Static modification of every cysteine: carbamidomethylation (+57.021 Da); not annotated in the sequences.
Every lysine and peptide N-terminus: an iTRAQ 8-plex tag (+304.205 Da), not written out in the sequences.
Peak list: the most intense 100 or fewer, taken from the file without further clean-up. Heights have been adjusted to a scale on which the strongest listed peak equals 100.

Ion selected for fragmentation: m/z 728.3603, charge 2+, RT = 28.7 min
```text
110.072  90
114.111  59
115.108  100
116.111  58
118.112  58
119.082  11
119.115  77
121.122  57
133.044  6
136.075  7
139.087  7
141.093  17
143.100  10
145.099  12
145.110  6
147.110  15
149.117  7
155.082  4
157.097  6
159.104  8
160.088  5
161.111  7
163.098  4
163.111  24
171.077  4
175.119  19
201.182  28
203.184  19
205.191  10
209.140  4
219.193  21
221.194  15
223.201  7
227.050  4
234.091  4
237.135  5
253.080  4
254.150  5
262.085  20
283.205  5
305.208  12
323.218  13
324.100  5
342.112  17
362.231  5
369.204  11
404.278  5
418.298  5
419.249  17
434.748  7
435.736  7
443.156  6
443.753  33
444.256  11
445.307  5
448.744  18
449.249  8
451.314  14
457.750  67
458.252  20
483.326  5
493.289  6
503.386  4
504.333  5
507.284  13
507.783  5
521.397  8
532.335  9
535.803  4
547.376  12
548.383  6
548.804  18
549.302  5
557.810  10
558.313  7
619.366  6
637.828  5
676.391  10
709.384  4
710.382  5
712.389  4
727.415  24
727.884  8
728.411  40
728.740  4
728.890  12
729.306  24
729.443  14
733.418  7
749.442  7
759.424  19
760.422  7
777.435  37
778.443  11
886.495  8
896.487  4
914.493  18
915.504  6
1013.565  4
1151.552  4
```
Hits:
- NLSGTHVTCY (99%)
Modifications: only the fixed ones | Molecular formula: C55[13C]7H98N17[15N]O20S | Monoisotopic mass: 1454.7131 Da | Organism: Penaeus vannamei
Peak assignments:
* 342.112 = y2 +CY
* 443.156 = y3 +T
* 419.249 = b1 +N
* 532.335 = b2 +L
* 619.366 = b3 +S
* 676.391 = b4 +G
* 777.435 = b5 +T
* 914.493 = b6 +H
* 457.750 = b6^2
* 1013.565 = b7 +V
* 507.284 = b7^2
* 557.810 = b8^2 +T
* 637.828 = b9^2 +C
* 324.100 = y2-H2O
* 759.424 = b5-H2O
* 896.487 = b6-H2O
* 448.744 = b6-H2O^2
* 548.804 = b8-H2O^2
* 504.333 = a2
* 749.442 = a5
* 886.495 = a6
* 110.072 = immonium H
* 133.044 = immonium C(cam)
* 136.075 = immonium Y
* 305.208 = cleaved tag
* 114.111 = tag reporter
* 115.108 = tag reporter
* 116.111 = tag reporter
* 118.112 = tag reporter
* 119.115 = tag reporter
* 121.122 = tag reporter
* 449.249 = b6-H2O^2 iso1
* 458.252 = b6^2 iso1
* 507.783 = b7^2 iso1
* 549.302 = b8-H2O^2 iso1
* 558.313 = b8^2 iso1
* 760.422 = b5-H2O iso1
* 778.443 = b5 iso1
* 915.504 = b6 iso1

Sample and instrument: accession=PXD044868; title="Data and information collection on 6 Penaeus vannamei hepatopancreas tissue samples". organism=Penaeus vannamei. The sample: material: hepatopancreas; treatment: white spot syndrome virus infection; time: 12 h post infection. The enzyme used for digestion was trypsin. Spectra were acquired on Q Exactive HF.